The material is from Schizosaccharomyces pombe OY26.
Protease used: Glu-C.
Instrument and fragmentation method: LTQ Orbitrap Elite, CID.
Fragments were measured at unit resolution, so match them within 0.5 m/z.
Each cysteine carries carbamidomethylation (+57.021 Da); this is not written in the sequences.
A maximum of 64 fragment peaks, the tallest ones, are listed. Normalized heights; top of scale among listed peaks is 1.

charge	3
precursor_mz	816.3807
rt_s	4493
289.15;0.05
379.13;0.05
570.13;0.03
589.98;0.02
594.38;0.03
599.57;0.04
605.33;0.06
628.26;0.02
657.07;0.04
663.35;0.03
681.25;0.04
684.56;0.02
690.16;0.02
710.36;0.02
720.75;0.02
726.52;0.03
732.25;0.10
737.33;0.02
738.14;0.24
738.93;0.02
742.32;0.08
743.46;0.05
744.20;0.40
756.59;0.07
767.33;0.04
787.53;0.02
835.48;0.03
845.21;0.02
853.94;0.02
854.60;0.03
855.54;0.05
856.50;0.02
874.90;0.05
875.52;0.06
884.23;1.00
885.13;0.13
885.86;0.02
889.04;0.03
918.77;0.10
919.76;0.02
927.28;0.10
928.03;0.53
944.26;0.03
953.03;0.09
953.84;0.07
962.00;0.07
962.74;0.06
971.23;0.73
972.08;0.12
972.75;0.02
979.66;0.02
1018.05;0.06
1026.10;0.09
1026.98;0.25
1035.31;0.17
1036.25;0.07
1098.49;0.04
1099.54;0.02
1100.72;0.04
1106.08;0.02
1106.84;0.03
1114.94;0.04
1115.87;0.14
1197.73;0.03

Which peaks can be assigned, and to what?
605.33 → y5
742.32 → y6 +H
855.54 → y7 +L
1197.73 → y10 +VQD
657.07 → y11²⁺ +D
756.59 → y13²⁺ +AQ
835.48 → y15²⁺ +AS
884.23 → y16²⁺ +P
927.28 → y17²⁺ +S
971.23 → y18²⁺ +S
1035.31 → y19²⁺ +Q
1114.94 → y20²⁺ +C
379.13 → b3 +AFC
594.38 → b5 +QS
681.25 → b6 +S
1026.10 → y19-H2O²⁺
663.35 → b6-H2O
918.77 → y17-H2O²⁺ or y17-NH3²⁺
743.46 → y6 13C
856.50 → y7 13C

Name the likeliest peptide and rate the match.
AFCQSSPASAQDVQDLHTRLSE, almost certain, 99%